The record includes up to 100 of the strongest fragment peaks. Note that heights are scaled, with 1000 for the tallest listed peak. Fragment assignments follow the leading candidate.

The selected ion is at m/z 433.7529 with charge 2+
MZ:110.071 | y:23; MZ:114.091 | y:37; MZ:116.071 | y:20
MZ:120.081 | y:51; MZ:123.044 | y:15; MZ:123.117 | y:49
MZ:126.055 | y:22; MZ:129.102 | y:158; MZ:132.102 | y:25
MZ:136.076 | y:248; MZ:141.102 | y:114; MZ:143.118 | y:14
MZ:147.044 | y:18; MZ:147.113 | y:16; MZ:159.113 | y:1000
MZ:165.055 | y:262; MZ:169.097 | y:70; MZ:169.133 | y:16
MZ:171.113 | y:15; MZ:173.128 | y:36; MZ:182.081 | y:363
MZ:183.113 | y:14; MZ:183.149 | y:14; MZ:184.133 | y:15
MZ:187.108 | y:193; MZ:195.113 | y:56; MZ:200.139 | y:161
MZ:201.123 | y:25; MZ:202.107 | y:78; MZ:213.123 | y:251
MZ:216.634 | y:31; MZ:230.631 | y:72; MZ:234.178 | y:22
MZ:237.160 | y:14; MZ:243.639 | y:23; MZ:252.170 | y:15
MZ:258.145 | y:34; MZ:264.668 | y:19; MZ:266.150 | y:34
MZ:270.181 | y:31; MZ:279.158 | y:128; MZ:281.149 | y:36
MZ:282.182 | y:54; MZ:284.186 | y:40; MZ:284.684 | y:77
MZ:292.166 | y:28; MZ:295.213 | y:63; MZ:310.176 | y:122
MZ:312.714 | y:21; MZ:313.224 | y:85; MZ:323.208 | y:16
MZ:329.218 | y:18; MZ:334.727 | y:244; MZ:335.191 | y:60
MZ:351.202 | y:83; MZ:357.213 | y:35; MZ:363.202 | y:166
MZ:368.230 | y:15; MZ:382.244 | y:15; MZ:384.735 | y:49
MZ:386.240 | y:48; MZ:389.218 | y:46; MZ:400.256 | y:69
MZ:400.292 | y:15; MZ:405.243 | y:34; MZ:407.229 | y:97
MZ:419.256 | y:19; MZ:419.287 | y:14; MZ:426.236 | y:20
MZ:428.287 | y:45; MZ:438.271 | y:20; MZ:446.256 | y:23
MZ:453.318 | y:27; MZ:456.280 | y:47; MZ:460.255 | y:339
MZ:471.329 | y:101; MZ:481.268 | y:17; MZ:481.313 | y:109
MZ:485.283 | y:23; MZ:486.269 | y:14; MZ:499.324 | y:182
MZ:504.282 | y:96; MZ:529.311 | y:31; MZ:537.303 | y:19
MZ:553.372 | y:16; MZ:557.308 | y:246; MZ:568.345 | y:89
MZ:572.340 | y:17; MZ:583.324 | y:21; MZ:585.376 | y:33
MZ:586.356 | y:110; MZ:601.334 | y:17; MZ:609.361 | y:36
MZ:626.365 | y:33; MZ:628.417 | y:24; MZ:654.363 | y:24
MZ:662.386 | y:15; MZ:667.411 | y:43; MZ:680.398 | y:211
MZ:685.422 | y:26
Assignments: a2 (159.11); y1 (182.08); imm(Y) (136.08); y6 (680.40); b2 (187.11); b5 (499.32); b6 (586.36); b5-18 (481.31); a5 (471.33); b6-18 (568.35); internal AKI (313.22); b2-18 (169.10); internal AKIS (400.26); b4 (386.24); internal KISV (428.29); b7-18 (667.41); y5 (609.36); y2 (281.15); b3 (258.15); b7 (685.42); internal KIS (329.22); y4 (481.27); y6-18 (662.39); b4-18 (368.23)
Peptide call: SVAKISVY
Probability: 99%
Alternatives: none close
Matched intensity: 42% | Bond coverage: 6 of 7 | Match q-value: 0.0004 | Organism: Homo sapiens | Measured neutral mass: 865.491 Da

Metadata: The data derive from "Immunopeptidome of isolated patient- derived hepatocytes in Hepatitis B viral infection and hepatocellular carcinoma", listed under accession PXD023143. Biological source: Homo sapiens. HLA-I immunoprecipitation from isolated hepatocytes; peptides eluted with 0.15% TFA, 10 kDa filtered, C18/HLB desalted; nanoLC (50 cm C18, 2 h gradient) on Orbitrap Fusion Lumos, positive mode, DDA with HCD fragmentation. The sample: extract: HLA-I bound peptides (immunoprecipitation). Data were acquired on peptides that had not been treated with a protease. Measured on Orbitrap Fusion Lumos (HCD).